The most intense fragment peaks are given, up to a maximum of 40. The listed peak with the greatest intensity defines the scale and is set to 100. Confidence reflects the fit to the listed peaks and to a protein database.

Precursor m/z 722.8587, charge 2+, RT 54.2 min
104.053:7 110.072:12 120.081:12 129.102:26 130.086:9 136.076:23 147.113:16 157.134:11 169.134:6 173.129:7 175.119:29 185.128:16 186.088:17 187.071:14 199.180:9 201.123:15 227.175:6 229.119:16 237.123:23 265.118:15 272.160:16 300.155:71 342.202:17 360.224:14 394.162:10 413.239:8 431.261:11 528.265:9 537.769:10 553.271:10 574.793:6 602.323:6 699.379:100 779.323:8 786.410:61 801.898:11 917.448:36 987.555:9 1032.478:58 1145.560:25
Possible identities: {"ADILDMSPGNAGGVK": "very high, 99%"}
Modifications: none; Elemental formula: C60H101N17O22S; Error: +0.0 ppm; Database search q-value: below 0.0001; Source protein: Peptide chain release factor 1 (prfA, Q1D2Q9); Residues: 144-158; Species: Myxococcus xanthus; Observed mass: 1443.703 Da
Fragment ions: {"y1": 147.113, "y4": 360.224, "y5": 431.261, "y7": 602.323, "y8": 699.379, "y9": 786.410, "y10": 917.448, "y11": 1032.478, "y12": 1145.560, "b2": 187.071, "b3": 300.155, "b4": 413.239, "b5": 528.265, "y1-H2O": 129.102, "y1-NH3": 130.086, "a3": 272.160, "NA internal": 186.088, "IL-CO internal": 199.180, "DI-CO internal": 201.123, "IL internal": 227.175, "DI internal": 229.119, "DIL internal": 342.202, "imm M": 104.053}

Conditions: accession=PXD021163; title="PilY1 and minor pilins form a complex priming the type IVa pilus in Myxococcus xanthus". The sample was taken from Myxococcus xanthus DK 1622. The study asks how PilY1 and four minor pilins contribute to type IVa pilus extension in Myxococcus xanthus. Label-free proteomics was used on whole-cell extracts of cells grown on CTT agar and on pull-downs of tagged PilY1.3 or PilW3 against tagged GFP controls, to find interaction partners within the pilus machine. Recorded for this sample: strain: DK1622 derivative. The peptides come from proteins digested with trypsin. MS/MS acquired on Q Exactive.